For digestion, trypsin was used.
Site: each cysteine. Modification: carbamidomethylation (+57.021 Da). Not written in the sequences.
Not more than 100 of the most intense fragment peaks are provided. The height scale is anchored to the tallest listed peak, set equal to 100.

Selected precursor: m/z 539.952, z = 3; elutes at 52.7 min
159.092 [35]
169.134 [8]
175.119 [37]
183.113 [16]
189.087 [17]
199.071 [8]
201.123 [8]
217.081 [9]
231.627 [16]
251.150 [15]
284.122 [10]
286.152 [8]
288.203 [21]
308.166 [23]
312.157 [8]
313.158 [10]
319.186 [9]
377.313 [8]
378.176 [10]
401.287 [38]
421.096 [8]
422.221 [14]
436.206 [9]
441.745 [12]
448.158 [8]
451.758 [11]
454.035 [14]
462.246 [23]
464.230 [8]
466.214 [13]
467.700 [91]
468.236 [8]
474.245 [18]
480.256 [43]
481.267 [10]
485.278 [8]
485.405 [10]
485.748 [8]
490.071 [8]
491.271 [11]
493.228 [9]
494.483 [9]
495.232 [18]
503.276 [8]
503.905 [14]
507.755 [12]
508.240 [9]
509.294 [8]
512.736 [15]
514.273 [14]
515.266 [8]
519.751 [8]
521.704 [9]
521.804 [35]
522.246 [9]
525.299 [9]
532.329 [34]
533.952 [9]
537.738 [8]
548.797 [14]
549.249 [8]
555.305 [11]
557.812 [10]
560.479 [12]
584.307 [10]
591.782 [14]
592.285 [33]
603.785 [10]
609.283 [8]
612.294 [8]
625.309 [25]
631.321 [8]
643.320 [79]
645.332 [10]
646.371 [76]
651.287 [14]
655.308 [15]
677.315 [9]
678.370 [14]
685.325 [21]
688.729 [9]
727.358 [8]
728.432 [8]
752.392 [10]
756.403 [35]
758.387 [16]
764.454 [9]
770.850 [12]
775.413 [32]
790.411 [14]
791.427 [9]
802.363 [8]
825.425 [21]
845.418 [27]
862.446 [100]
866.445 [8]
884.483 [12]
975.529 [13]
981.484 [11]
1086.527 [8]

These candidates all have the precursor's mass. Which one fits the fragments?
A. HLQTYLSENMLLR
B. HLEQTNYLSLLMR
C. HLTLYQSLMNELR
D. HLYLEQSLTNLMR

A fits best. b and y ions that find a matching peak: 15 for A, 4 for B, 7 for C and 2 for D.

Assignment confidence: firm
Matched peaks: 175.119 is y1; 183.113 is LS-H2O internal; 189.087 is SE-CO internal; 199.071 is SE-H2O internal; 201.123 is LS internal; 217.081 is SE internal; 231.627 is b4-H2O²⁺; 251.150 is b2; 288.203 is y2; 313.158 is b5-H2O²⁺; 401.287 is y3; 422.221 is b7²⁺; 462.246 is b4-H2O; 480.256 is b4; 493.228 is YLSE internal; 532.329 is y4; 533.952 is precursor-H2O³⁺; 609.283 is b10²⁺; 625.309 is b5-H2O; 643.320 is b5; 646.371 is y5; 756.403 is b6; 758.387 is y6-NH3; 775.413 is y6; 825.425 is b7-H2O; 845.418 is y7-NH3; 862.446 is y7; 975.529 is y8; 1086.527 is b9